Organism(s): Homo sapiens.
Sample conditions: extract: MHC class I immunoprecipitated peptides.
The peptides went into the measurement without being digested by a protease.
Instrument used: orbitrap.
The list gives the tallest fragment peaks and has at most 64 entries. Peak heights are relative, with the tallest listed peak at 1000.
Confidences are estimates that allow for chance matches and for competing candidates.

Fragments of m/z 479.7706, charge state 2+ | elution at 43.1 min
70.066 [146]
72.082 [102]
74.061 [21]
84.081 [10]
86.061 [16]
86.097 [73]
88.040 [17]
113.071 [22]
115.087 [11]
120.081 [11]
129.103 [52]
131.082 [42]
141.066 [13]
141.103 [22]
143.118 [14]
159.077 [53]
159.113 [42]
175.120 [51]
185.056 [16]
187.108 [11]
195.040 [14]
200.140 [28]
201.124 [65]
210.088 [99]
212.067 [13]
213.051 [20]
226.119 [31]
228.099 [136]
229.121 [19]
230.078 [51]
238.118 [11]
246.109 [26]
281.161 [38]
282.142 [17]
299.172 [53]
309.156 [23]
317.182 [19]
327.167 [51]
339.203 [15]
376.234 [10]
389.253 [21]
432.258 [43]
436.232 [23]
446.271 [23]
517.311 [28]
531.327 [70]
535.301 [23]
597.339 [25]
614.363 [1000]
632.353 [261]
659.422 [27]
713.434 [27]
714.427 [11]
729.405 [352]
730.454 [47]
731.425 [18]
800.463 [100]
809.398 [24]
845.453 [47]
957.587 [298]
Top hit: GTSVPQLTR
Certainty: 0.99
Next best: none
PTMs: none | Calculated monoisotopic mass: 957.5243 Da | Precursor error: +2.4 ppm | Explained intensity: 52% | Cleavages seen: 6 of 8 | Protein: Dedicator of cytokinesis protein 7 (DOCK7, Q96N67) | Position in protein: 1295-1303 | Residues the ladder does not order: G1-T2, L7-T8
Explained peaks:
  614.363 y5
  70.066 Imm-P
  228.099 b3-H2O
  72.082 Imm-V
  800.463 y7
  86.097 Imm-L/I
  159.077 b2
  299.172 y5-NH3++
  327.167 b4-H2O
  175.120 y1
  131.082 a2
  159.113 internal-SV-CO
  226.119 internal-PQ
  517.311 y4
  713.434 y6
  246.109 b3
  597.339 y5-NH3
  389.253 y3
  74.061 Imm-T
  339.203 internal-PQL
  141.066 b2-H2O
  187.108 internal-SV